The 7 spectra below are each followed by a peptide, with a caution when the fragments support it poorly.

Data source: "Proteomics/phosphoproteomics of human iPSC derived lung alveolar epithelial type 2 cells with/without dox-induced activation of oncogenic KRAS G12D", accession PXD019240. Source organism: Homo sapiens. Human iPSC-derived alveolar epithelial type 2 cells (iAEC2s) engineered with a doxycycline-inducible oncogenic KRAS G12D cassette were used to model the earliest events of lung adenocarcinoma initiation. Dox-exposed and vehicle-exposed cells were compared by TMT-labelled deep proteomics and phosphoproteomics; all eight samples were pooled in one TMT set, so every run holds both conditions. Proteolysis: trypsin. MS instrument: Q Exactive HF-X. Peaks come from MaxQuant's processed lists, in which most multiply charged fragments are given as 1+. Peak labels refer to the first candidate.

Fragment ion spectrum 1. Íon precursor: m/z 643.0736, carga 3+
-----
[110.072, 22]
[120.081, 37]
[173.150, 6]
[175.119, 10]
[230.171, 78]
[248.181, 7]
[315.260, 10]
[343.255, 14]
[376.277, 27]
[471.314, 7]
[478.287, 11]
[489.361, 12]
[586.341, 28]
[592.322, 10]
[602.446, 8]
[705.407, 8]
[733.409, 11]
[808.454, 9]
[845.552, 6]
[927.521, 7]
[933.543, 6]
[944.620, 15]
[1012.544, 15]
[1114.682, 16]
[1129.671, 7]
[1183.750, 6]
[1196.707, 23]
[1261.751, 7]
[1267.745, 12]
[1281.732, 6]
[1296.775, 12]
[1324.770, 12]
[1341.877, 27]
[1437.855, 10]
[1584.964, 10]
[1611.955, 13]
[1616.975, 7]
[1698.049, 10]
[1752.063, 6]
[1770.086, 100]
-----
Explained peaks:
* 376.28 = y1
* 489.36 = y2
* 602.45 = y3
* 343.26 = b1
* 471.31 = b2
* 586.34 = b3
* 733.41 = b4
* 1324.77 = b7
* 1437.86 = b8
* 315.26 = a1
* 1296.78 = a7
* 120.08 = imm(F)
* 230.17 = intact tag
Proposed peptide: (tmt)-LQDFK(tmt)SFLLK(tmt) selected as M+1
Certainty: confident
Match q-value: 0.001

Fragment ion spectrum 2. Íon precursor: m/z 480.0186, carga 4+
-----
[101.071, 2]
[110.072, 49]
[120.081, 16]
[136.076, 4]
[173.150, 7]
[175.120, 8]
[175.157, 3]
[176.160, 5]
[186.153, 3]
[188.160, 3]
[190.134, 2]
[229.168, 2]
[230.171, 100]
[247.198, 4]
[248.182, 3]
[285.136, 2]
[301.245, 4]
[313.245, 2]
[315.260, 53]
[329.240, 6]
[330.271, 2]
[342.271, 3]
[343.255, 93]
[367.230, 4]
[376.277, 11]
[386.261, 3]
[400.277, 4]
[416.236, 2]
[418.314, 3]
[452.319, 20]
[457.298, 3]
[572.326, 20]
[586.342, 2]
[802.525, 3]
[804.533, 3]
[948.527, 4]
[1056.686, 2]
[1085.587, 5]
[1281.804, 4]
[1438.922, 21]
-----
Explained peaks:
* 175.12 = y1
* 948.53 = y5
* 1085.59 = y6
* 329.24 = b1
* 400.28 = b2
* 457.30 = b3
* 572.33 = b4
* 301.25 = a1
* 101.07 = imm(Q)
* 110.07 = imm(H)
* 120.08 = imm(F)
* 230.17 = intact tag
Proposed peptide: (tmt)-VAGDIFHQQC(cam)K(tmt)R
Certainty: probable
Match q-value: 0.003
Cleavage: one end was not made by the enzyme

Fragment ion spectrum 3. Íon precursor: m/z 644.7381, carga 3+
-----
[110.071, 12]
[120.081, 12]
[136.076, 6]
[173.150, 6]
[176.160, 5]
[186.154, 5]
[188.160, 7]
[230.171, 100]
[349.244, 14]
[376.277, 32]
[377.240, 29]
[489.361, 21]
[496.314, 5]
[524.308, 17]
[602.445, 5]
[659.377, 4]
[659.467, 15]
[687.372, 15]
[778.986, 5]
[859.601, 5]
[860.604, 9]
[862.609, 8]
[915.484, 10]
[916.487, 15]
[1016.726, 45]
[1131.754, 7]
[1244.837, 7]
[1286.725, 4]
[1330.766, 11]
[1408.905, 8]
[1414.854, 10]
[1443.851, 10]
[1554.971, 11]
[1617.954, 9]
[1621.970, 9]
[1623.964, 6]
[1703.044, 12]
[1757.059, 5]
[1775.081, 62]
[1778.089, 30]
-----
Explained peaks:
* 376.28 = y1
* 489.36 = y2
* 602.45 = y3
* 659.47 = y4
* 1016.73 = y5
* 1131.75 = y6
* 1244.84 = y7
* 1554.97 = y9
* 377.24 = b1
* 524.31 = b2
* 687.37 = b3
* 915.48 = b5
* 349.24 = a1
* 496.31 = a2
* 659.38 = a3
* 120.08 = imm(F)
* 136.08 = imm(Y)
* 230.17 = intact tag
* 916.49 = b5 isotope
Proposed peptide: (tmt)-FFYLDK(tmt)GILK(tmt) selected as M+1
Certainty: confident
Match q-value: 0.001

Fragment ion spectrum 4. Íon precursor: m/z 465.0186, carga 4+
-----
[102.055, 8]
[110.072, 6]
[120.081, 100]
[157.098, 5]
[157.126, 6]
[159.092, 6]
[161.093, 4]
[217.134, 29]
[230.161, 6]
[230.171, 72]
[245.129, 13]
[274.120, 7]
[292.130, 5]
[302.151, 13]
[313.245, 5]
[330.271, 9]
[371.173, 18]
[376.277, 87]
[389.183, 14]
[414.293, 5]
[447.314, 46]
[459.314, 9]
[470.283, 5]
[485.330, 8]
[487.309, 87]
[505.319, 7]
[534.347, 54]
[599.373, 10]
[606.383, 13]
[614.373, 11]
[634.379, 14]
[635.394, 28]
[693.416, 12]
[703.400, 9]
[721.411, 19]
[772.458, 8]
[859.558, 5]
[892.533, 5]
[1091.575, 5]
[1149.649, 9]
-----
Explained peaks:
* 376.28 = y1
* 447.31 = y2
* 534.35 = y3
* 635.39 = y4
* 892.53 = y7
* 487.31 = b2
* 634.38 = b3
* 721.41 = b4
* 470.28 = b2-NH3
* 703.40 = b4-H2O
* 1091.58 = b8-H2O
* 330.27 = a1
* 459.31 = a2
* 606.38 = a3
* 693.42 = a4
* 217.13 = PF-CO internal
* 245.13 = PF internal
* 274.12 = FGS-H2O internal
* 292.13 = FGS internal
* 302.15 = PFG internal
* 389.18 = SPFG internal
* 102.06 = imm(E)
* 120.08 = imm(F)
* 230.17 = intact tag
Proposed peptide: K(tmt)EFSPFGSITSAK(tmt)
Certainty: likely
Close rivals: (tmt)-KEFSPFGSITSAK(tmt) - unlikely

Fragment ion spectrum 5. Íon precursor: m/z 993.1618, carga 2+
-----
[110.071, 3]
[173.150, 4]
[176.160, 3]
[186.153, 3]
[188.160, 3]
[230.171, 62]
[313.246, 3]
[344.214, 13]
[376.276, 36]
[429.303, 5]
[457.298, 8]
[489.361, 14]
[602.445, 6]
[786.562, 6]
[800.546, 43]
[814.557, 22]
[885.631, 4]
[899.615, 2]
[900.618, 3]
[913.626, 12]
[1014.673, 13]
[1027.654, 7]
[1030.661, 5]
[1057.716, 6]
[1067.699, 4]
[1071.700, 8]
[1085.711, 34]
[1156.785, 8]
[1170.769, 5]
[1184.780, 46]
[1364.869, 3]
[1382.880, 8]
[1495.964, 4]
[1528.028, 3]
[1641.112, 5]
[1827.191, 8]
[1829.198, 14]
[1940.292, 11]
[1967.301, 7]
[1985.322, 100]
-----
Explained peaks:
* 376.28 = y1
* 489.36 = y2
* 602.45 = y3
* 800.55 = y5
* 899.62 = y6
* 1071.70 = y8
* 1170.77 = y9
* 1528.03 = y10
* 1641.11 = y11
* 344.21 = b1
* 457.30 = b2
* 814.56 = b3
* 913.63 = b4
* 1014.67 = b5
* 1085.71 = b6
* 1184.78 = b7
* 1382.88 = b9
* 1495.96 = b10
* 1067.70 = b6-H2O
* 1364.87 = b9-H2O
* 429.30 = a2
* 786.56 = a3
* 885.63 = a4
* 1057.72 = a6
* 1156.79 = a7
* 230.17 = intact tag
* 900.62 = y6 isotope
Proposed peptide: (tmt)-NLK(tmt)VTAVPTLLK(tmt) selected as M+1
Certainty: confident
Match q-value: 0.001

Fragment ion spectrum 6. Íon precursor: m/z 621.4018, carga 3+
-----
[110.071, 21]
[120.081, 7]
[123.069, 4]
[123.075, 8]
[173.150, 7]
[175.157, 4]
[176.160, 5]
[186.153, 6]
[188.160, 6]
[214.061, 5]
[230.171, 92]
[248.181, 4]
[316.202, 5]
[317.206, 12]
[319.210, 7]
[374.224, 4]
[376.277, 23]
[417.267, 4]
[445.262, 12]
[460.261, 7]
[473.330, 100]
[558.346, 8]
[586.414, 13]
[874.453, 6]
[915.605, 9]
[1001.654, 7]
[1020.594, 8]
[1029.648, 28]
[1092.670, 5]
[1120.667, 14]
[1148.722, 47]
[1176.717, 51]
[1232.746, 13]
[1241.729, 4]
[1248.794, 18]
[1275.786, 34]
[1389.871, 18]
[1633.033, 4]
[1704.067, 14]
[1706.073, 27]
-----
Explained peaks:
* 376.28 = y1
* 473.33 = y2
* 586.41 = y3
* 317.21 = b1
* 374.22 = b2
* 445.26 = b3
* 558.35 = b4
* 915.61 = b5
* 1029.65 = b6
* 1176.72 = b7
* 1275.79 = b8
* 417.27 = a3
* 1001.65 = a6
* 1148.72 = a7
* 120.08 = imm(F)
* 230.17 = intact tag
Proposed peptide: (tmt)-SGALK(tmt)NFVIPK(tmt) selected as M+1
Certainty: confident
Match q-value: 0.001

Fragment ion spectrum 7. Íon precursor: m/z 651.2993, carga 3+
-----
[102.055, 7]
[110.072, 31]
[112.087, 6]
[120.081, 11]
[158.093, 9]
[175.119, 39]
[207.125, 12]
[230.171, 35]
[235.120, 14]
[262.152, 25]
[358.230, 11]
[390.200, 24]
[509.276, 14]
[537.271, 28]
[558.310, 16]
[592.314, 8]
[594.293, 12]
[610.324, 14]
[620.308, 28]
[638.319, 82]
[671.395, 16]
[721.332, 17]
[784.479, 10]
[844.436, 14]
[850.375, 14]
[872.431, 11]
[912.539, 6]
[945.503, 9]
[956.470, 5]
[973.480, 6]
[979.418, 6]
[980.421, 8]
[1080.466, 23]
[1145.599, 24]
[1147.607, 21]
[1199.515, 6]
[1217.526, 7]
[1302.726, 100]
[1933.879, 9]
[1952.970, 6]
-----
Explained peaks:
* 175.12 = y1
* 721.33 = y6
* 850.38 = y7
* 979.42 = y8
* 1080.47 = y9
* 1217.53 = y10
* 390.20 = b1
* 537.27 = b2
* 638.32 = b3
* 872.43 = b5
* 973.48 = b6
* 158.09 = y1-NH3
* 1199.52 = y10-H2O
* 620.31 = b3-H2O
* 509.28 = a2
* 610.32 = a3
* 844.44 = a5
* 207.13 = PH-CO internal
* 235.12 = PH internal
* 102.06 = imm(E)
* 110.07 = imm(H)
* 112.09 = imm(R-NH3)
* 120.08 = imm(F)
* 230.17 = intact tag
Proposed peptide: (tmt)-C(cam)FTPHTEEGC(cam)LSER
Certainty: confident
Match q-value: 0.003
Cleavage: one end was not made by the enzyme